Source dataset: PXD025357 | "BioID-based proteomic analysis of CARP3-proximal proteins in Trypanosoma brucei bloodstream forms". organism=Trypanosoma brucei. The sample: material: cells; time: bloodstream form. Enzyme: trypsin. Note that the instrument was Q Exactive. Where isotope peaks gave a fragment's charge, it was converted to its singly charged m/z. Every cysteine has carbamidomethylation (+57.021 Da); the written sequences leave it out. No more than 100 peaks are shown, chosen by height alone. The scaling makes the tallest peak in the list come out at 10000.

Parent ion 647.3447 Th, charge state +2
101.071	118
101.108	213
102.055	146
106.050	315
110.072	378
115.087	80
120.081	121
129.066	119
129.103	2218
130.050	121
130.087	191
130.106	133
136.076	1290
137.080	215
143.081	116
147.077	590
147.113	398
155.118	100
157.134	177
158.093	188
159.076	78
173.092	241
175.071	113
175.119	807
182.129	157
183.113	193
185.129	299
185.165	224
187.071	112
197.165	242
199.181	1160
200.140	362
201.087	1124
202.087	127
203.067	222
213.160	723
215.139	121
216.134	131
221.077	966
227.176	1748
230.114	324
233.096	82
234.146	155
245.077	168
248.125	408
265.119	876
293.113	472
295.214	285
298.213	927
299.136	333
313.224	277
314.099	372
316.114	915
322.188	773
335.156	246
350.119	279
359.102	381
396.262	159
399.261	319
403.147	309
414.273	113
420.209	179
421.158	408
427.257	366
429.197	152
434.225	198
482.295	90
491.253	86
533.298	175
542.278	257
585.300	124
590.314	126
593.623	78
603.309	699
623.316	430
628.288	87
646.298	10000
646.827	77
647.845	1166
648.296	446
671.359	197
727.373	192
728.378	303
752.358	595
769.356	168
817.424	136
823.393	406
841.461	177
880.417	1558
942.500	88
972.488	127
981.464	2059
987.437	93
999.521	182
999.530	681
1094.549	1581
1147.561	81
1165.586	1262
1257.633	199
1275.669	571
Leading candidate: KALTGAETAEFR (prob. 0.99)
PTMs: none | Chemical formula: C56H92N16O19 | Monoisotopic mass: 1292.6725 Da | Share of listed intensity explained: 24% | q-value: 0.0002 | Protein: Variant surface glycoprotein MITAT 1.2 (P26332) | Position in protein: 277-288 | Taxon: Trypanosoma brucei | Precursor neutral mass: 1292.675 Da | Order not fixed by the main ion series: T8-E10
Fragment annotation: 101.108 = a1, 102.055 = imm. E, 120.081 = imm. F, 158.093 = y1-NH3, 175.119 = y1, 182.129 = b2-H2O, 183.113 = b2-NH3, 200.140 = b2, 230.114 = int. TGA, 295.214 = b3-H2O, 313.224 = b3, 322.188 = y2, 396.262 = b4-H2O, 414.273 = b4, 623.316 = y5, 752.358 = y6, 823.393 = y7, 880.417 = y8, 981.464 = y9, 1094.549 = y10, 1165.586 = y11